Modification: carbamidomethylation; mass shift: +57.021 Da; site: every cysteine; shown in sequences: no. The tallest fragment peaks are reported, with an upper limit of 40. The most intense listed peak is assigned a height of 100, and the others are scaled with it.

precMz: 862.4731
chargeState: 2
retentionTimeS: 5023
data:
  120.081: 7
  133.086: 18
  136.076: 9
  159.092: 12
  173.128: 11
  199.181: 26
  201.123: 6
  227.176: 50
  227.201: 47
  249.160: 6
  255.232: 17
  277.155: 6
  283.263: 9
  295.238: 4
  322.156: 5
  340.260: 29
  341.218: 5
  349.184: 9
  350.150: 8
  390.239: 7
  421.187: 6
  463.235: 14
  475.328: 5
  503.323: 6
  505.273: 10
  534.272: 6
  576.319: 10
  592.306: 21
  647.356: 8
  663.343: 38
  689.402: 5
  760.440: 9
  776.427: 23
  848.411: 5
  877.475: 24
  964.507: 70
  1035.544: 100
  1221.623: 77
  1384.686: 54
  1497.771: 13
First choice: LLIYWASTLASGVSSR (0.75)
Measured neutral mass: 1722.932 Da
Annotated peaks: 136.076 (imm(Y)); 159.092 (imm(W)); 199.181 (a2); 227.176 (b2); 249.160 (internal IY-CO); 277.155 (internal IY); 322.156 (internal YW-CO); 340.260 (b3); 349.184 (y3); 350.150 (internal YW); 390.239 (internal LIY); 421.187 (internal YWA); 463.235 (internal IYW); 475.328 (a4); 503.323 (b4); 505.273 (y5); 534.272 (internal IYWA); 576.319 (internal LIYW); 592.306 (y6); 663.343 (y7); 689.402 (b5); 760.440 (b6); 776.427 (y8); 877.475 (y9); 964.507 (y10); 1035.544 (y11); 1221.623 (y12); 1384.686 (y13); 1497.771 (y14)

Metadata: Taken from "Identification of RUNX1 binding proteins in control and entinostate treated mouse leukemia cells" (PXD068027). Organism: Mus musculus. The study asks which proteins bind the transcription factor RUNX1 in mouse leukemia cells and whether the interactions depend on HDAC1. Mouse CM+ (Cbfb-MYH11) leukemia cells were treated with the HDAC inhibitor entinostat or DMSO for 24 h, and nuclear lysates were immunoprecipitated with anti-RUNX1 antibody for label-free proteomics (four control and five treated replicates). Proteolytic enzyme: trypsin. Fragmentation by HCD; spectra measured on Orbitrap Fusion Lumos.